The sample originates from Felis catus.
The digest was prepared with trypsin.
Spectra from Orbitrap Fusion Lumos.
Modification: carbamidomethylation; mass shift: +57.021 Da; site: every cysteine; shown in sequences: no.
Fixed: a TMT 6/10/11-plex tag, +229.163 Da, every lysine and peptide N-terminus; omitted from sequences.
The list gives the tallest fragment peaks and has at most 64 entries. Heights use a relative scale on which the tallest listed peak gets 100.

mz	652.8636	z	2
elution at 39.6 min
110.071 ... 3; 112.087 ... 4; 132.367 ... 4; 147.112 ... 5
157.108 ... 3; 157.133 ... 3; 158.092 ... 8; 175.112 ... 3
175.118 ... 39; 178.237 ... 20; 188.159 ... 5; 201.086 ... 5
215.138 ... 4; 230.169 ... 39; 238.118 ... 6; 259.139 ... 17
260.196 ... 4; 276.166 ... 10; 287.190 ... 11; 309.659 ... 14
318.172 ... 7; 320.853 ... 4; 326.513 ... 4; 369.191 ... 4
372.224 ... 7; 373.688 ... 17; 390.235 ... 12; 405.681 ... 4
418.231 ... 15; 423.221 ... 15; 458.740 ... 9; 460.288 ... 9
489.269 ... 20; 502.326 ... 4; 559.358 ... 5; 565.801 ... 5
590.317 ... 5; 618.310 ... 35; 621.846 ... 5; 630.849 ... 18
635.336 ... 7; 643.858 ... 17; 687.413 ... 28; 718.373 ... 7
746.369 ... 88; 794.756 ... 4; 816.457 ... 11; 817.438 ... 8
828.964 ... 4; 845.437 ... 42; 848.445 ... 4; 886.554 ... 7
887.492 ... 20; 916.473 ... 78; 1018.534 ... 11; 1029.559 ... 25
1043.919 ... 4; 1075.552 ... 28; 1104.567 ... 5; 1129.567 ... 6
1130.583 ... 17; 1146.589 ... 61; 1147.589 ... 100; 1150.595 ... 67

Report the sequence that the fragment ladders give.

Precursor m/z 652.8636, charge 2+, neutral mass 1303.713 Da.

y-ion ladder, read starting at the C-terminus, from H2O plus a proton (19.018):
y1 175.118: +156.100 = R
y2 276.166: +101.048 = T
y4 460.288: +184.122 = a gap consistent with A + L/I
y5 559.358: +99.070 = V
y6 687.413: +128.055 = Q
y7 816.457: +129.044 = E
y8 887.492: +71.035 = A
y9 1018.534: +131.042 = M
End of the y ladder to MH+: 286.19 = G with the terminal +229.16

Starting from a proton (1.007), the b series reads from the N-terminus:
b1 287.190: +286.183 = G with the terminal +229.16
b2 418.231: +131.041 = M
b3 489.269: +71.038 = A
b4 618.310: +129.041 = E
b5 746.369: +128.059 = Q
b6 845.437: +99.068 = V
b7 916.473: +71.036 = A
b8 1029.559: +113.086 = L/I
From the final b ion to the full peptide (MH+, water subtracted): 257.15 = a gap consistent with R + T

The matched peptide is GMAEQVAITR, calculated mass 1303.712 Da. Caveat: nothing in these steps tells L from I.

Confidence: confident, 99%
Peak assignments:
- imm R-NH3, 112.087
- y1-H2O, 157.108
- y1-NH3, 158.092
- y1, 175.118
- internal-AE, 201.086
- internal-IT, 215.138
- intact tag, 230.169
- y2-NH3, 259.139
- y2, 276.166
- b1, 287.190
- y3-NH3, 372.224
- a2, 390.235
- b2, 418.231
- y4, 460.288
- b3, 489.269
- y5, 559.358
- a4, 590.317
- b4, 618.310
- prec-H2O 2+, 643.858
- y6, 687.413
- a5, 718.373
- b5, 746.369
- y7, 816.457
- a6, 817.438
- b6, 845.437
- y8, 887.492
- b7, 916.473
- y9, 1018.534
- b8, 1029.559